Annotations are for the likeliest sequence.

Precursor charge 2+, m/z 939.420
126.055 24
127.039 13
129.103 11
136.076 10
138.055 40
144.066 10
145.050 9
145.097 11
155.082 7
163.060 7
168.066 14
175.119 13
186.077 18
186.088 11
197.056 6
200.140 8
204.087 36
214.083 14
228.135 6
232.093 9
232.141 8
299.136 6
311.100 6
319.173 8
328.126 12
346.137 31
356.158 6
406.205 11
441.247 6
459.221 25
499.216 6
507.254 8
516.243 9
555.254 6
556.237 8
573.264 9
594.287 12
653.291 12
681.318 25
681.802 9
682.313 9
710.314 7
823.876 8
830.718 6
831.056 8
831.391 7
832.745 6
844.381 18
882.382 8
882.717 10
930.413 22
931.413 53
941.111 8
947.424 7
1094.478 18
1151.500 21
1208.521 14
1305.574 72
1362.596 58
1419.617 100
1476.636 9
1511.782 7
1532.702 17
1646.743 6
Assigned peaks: none made
Best match: unknown

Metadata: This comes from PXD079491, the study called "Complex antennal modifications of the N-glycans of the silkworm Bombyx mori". Organism(s): Bombyx mori. Proteolysis: trypsin. Acquired on Q Exactive HF with HCD.